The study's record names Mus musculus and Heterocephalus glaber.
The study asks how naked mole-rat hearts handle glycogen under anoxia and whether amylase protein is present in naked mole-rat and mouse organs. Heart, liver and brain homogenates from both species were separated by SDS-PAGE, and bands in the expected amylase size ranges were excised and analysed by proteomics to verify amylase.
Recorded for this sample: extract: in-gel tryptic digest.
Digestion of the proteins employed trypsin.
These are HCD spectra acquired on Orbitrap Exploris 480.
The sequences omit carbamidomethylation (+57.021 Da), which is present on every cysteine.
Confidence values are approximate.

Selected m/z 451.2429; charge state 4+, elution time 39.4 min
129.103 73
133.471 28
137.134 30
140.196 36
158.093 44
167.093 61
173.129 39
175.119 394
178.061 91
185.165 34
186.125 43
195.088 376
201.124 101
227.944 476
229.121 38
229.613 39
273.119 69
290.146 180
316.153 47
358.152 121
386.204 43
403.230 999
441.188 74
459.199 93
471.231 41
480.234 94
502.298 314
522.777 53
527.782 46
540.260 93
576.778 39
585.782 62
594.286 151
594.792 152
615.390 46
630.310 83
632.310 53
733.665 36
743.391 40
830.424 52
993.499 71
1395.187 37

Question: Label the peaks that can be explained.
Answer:
- y1, 175.119
- y2, 290.146
- y3, 403.230
- y4, 502.298
- y5, 615.390
- b2, 195.088
- b3, 358.152
- b4, 459.199
- b7, 743.391
- b9 2+, 480.234
- b11 2+, 594.286
- y1-NH3, 158.093
- y2-NH3, 273.119
- y3-NH3, 386.204
- b4-H2O, 441.188
- b5-H2O, 540.260
- b9-H2O 2+, 471.231
- b11-NH3 2+, 585.782
- a2, 167.093
- TV-CO internal, 173.129
- GK internal, 186.125
- TV internal, 201.124
- SID internal, 316.153
- b11 2+ isotope, 594.792

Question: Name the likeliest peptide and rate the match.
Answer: GHYTVGKESIDLVLDR
How sure: 0.99